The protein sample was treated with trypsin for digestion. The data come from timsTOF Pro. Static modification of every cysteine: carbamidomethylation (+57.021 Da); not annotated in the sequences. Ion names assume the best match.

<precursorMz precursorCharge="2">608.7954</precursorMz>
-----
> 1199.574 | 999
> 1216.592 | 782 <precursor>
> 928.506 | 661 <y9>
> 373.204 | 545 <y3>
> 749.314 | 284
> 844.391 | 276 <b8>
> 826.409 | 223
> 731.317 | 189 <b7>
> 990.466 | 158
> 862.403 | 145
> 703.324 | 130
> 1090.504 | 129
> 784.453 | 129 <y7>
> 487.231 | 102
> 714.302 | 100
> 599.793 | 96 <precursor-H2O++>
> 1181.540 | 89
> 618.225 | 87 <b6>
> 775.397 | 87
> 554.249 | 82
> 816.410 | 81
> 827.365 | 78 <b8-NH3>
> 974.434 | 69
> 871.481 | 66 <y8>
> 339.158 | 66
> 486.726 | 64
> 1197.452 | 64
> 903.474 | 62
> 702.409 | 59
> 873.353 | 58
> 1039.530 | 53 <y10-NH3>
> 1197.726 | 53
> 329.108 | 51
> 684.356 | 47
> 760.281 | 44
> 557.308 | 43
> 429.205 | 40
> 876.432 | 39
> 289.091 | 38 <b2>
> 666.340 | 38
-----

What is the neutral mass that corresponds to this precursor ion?
1215.576 Da, calculated as (m/z − 1.00728) × 2.

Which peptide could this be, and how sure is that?
CQGSGQIIPEK, firm, 99%

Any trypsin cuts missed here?
None were missed.

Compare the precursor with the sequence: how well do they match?
From the calculated m/z, 608.8032, an error of -12.8 ppm follows.